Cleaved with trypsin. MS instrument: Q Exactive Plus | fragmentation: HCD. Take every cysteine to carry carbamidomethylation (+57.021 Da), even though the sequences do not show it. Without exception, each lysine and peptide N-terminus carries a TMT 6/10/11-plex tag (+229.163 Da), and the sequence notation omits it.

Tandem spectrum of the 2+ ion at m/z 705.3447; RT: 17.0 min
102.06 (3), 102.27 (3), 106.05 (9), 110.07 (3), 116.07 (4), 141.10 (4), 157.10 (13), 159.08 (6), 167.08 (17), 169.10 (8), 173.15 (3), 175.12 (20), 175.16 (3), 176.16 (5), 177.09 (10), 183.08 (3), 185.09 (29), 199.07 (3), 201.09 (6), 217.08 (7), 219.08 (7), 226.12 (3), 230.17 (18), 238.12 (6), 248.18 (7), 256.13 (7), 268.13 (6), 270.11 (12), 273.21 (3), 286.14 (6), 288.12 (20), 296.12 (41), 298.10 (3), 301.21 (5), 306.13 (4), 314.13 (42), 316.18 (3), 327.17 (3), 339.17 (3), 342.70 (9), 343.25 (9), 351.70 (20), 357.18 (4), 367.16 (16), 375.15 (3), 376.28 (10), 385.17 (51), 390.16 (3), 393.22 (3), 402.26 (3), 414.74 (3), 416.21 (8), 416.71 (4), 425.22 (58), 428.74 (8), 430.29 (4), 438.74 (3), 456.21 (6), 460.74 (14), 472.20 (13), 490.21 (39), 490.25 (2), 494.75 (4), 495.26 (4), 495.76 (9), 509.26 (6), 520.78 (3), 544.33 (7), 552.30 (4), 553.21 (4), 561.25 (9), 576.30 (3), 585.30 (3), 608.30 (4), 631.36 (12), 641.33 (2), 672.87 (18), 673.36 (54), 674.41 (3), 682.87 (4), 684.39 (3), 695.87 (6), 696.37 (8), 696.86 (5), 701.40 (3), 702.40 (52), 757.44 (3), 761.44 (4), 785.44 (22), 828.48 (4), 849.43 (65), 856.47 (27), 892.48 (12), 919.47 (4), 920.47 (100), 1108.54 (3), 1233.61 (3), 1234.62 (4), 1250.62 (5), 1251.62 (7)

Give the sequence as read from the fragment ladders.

Precursor at m/z 705.3447 and 2+, hence neutral mass 1408.675 Da.

y-ion ladder, read starting at the C-terminus, from H2O plus a proton (19.018):
y1 106.05: +87.03 = S
y2 177.09: +71.04 = A
y3 306.13: +129.04 = E
y5 490.21: +184.08 = possibly P + S (order not shown)
y6 561.25: +71.04 = A
MH+ exceeds the last y ion by 848.43, corresponding to a gap, not read here

The b series is read from the N-terminus and starts from a proton (1.007):
b1 343.25: +342.24 = L/I with the terminal +229.16
b2 430.29: +87.04 = S
b3 544.33: +114.04 = N
b4 631.36: +87.03 = S
b5 702.40: +71.04 = A
b6 849.43: +147.03 = M(+15.99)
b7 920.47: +71.04 = A
b ion 1233.61: +313.14 = a gap, not read here
MH+ - H2O - last b ion: 158.06 = possibly A + S, or G + T (order not shown)

From these steps alone: LSNSAM[Oxidation]A[184.08 Da]EAS. I and L are not distinguished.

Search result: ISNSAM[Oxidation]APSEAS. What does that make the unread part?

Gap 184.08 -> PS (184.085)
Whole peptide: calculated 1408.671 Da, measured 1408.675.

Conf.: confident
Annotated peaks: 106.05: y1, 177.09: y2, 306.13: y3, 490.21: y5, 561.25: y6, 343.25: b1, 430.29: b2, 544.33: b3, 631.36: b4, 702.40: b5, 849.43: b6, 920.47: b7, 1233.61: b10, 159.08: y2-H2O, 288.12: y3-H2O, 375.15: y4-H2O, 472.20: y5-H2O, 684.39: b5-H2O, 785.44: b6-CH4SO, 856.47: b7-CH4SO, 892.48: a7, 238.12: internal APS-H2O, 256.13: internal APS, 296.12: internal PSE-H2O, 314.13: internal PSE, 385.17: internal APSE, 102.06: immonium E, 230.17: intact tag, 1234.62: b10 M+1